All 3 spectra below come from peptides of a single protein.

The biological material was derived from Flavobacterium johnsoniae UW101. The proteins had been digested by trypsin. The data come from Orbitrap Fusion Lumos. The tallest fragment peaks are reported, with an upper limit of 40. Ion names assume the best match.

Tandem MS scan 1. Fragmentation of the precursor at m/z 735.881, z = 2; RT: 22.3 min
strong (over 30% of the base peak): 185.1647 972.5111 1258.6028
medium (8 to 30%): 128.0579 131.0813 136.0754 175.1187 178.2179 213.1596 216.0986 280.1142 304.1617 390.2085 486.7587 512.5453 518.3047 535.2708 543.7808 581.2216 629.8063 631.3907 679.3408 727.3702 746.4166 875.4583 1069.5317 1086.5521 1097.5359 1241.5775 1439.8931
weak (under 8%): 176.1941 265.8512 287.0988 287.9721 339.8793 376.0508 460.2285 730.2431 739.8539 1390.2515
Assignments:
175.1187 → y1
390.2085 → y3
518.3047 → y4
631.3907 → y5
746.4166 → y6
875.4583 → y7
972.5111 → y8
486.7587 → y8^2
1086.5521 → y9
543.7808 → y9^2
1258.6028 → y11
629.8063 → y11^2
679.3408 → y12^2
213.1596 → b2
1069.5317 → y9-NH3
535.2708 → y9-NH3^2
1241.5775 → y11-NH3
185.1647 → a2
727.3702 → precursor-NH3^2
216.0986 → NT internal
287.0988 → GDN internal
Call: IVGDNPEDIKNTR (confidence 0.99)

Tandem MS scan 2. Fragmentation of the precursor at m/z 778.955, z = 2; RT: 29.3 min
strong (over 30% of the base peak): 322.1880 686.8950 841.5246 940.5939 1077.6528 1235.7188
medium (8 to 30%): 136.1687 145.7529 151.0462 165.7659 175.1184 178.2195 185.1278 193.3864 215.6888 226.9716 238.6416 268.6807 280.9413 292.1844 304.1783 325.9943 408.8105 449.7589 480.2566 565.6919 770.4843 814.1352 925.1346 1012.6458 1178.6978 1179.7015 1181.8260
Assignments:
175.1184 → y1
770.4843 → y7
841.5246 → y8
940.5939 → y9
1077.6528 → y10
1178.6978 → y11
1235.7188 → y12
686.8950 → y13^2
185.1278 → b2
322.1880 → b3
480.2566 → b5
304.1783 → b3-H2O
1179.7015 → y11 13C
Call: ALHGTHVAGIIAQIR (confidence 0.99)

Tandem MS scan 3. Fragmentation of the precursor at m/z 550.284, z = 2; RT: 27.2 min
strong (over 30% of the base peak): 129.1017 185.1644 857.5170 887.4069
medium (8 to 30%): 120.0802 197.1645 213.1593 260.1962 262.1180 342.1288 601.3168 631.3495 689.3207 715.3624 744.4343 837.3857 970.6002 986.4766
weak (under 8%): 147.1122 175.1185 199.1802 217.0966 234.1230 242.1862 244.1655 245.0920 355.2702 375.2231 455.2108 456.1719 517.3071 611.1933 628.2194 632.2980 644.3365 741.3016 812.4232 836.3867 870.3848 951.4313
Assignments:
147.1122 → y1
260.1962 → y2
375.2231 → y3
601.3168 → y5
715.3624 → y6
887.4069 → y8
986.4766 → y9
213.1593 → b2
129.1017 → y1-H2O
870.3848 → y8-NH3
185.1644 → a2
242.1862 → a3
342.1288 → PED internal
455.2108 → PEDI internal
456.1719 → DNPE internal
Call: IVGDNPEDIK (confidence 0.99)
Probable co-eluting peptide: KIIINTIQR, 2+, precursor 549.85. Ions: y1 175.1185, b3 355.2702, y4 517.3071, y5 631.3495, y6 744.4343, y7 857.5170, y8 970.6002

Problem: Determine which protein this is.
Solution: Peptidase families S8 and S53, subtilisin, kexin, sedolisin (Fjoh_1190, A5FKP7).

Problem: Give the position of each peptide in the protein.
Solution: IVGDNPEDIK (262-271), IVGDNPEDIKNTR (262-274), ALHGTHVAGIIAQIR (288-302).

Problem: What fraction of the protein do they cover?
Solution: 28 of 544 residues, which is 5%.